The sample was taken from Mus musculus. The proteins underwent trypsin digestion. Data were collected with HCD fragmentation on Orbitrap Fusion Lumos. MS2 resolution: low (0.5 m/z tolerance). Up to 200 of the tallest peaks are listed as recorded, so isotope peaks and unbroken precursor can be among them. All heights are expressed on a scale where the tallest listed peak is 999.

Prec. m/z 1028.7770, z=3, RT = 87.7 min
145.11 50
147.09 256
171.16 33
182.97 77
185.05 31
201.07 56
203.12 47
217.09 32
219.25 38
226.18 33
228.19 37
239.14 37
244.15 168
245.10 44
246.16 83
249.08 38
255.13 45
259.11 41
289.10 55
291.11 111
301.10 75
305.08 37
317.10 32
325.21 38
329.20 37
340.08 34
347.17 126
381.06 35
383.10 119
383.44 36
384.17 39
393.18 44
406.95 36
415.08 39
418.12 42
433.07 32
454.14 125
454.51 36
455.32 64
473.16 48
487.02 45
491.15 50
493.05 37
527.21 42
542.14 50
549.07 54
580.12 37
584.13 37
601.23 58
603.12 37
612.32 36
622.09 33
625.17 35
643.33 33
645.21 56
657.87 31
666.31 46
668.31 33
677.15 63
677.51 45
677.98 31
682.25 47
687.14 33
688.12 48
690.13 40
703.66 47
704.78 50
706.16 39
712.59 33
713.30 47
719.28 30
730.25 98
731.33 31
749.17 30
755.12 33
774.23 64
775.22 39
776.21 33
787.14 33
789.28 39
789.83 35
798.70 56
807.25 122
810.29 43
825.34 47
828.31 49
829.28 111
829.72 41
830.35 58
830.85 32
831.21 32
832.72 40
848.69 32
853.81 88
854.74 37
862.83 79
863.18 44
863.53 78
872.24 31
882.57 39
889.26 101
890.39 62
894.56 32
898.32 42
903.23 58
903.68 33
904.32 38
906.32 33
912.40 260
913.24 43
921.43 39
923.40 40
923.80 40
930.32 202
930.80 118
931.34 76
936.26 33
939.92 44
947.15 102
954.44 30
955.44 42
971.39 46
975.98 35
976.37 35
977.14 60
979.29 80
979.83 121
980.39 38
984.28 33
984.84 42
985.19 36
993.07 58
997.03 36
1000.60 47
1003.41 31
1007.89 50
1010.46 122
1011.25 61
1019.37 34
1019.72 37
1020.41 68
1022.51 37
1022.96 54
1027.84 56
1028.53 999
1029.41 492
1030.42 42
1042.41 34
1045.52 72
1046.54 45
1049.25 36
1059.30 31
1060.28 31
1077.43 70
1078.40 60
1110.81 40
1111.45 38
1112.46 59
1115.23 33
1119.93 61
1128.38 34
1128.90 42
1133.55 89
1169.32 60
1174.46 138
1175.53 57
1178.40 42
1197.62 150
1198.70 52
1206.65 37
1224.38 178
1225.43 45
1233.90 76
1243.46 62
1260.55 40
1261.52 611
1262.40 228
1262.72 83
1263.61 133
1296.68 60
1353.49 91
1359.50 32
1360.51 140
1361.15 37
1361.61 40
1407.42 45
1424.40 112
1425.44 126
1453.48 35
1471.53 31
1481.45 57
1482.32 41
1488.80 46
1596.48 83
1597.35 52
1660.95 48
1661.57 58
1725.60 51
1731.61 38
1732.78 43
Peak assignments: y1 +K = 147.09 | y2 +P = 244.15 | y4 +PL = 454.14 | y5 +M(ox) = 601.23 | y5^2 = 301.10 | y6 +E = 730.25 | y7 +V = 829.28 | y8 +T = 930.32 | y9 +D = 1045.52 | y10 +E = 1174.46 | y11 +S = 1261.52 | y12 +V = 1360.51 | y17^2 = 930.80 | b5 = 645.21 | b6 +E = 774.23 | b7 +D = 889.26 | b8 +S = 976.37 | b9 +T = 1077.43 | b10 +M(ox) = 1224.38 | b11 +E = 1353.49 | b11^2 = 677.15 | b12 +A = 1424.40 | b13 +G = 1481.45 | b14 +D = 1596.48 | b14^2 = 798.70 | b15^2 +Q = 862.83 | b16^2 +V = 912.40 | b18^2 +SE = 1020.41 | y11-18 = 1243.46 | b15-18^2 = 853.81 | b16-18^2 = 903.23 | b17-18^2 or b17-17^2 = 947.15 | p-18^3 = 1022.96 | y6 M+1 = 731.33 | b6 M+1 = 775.22 | b7 M+1 = 890.39 | y9 M+1 = 1046.54 | b9 M+1 = 1078.40 | y10 M+1 = 1175.53 | b10 M+1 = 1225.43 | y11 M+1 = 1262.40 | b13 M+1 = 1482.32 | b14 M+1 = 1597.35
Possible peptides:
* TREEEEDSTM(ox)EAGDQVSEDTVEM(ox)PLPK 99%
Elemental formula: C123H198N32O56S2
Precursor error: +0.7 ppm
Cleavages seen: 21 of 26
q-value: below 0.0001
Species: Mus musculus
Neutral mass: 3083.309 Da